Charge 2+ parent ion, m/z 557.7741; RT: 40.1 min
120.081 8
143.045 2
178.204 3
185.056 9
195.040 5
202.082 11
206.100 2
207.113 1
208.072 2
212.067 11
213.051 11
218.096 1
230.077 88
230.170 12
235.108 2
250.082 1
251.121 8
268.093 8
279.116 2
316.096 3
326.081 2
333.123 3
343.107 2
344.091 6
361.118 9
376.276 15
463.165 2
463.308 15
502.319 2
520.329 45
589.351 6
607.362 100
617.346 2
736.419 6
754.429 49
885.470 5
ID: DNMFSGSK[TMT6plex]
Reliability: 0.99
Next best: none in contention
Mods: a TMT 6/10/11-plex tag on K8
Chemical formula: C44[13C]4H76N11[15N]O16S
Cleavages seen: 6 of 7
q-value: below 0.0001
Interpreted peaks: {"imm(F)": 120.081, "a2": 202.082, "int. FS-CO": 207.113, "b2-H2O": 212.067, "b2-NH3": 213.051, "b2": 230.077, "tag ion": 230.170, "int. FS": 235.108, "int. MF-CO": 251.121, "int. MF": 279.116, "a3": 333.123, "b3-H2O": 343.107, "b3-NH3": 344.091, "b3": 361.118, "y1": 376.276, "y2": 463.308, "y3-H2O": 502.319, "y3": 520.329, "y4-H2O": 589.351, "y4": 607.362, "y5-H2O": 736.419, "y5": 754.429, "y6": 885.470}

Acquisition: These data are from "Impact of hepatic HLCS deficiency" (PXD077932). Biological source: Mus musculus. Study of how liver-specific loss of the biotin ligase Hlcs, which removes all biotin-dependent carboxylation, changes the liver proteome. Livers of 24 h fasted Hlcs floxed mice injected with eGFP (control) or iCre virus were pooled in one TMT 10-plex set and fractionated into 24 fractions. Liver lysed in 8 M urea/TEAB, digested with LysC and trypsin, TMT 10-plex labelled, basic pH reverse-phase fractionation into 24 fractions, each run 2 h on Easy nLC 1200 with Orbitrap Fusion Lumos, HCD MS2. Sample conditions: run type: fraction series; material: liver; genotype: Hlcs floxed; time: 24 h fasted; tmt mix: eGFP-injected control and iCre-injected Hlcs liver knockout; fraction: 21. Protease used: trypsin. MS instrument: Orbitrap Fusion Lumos | fragmentation: HCD.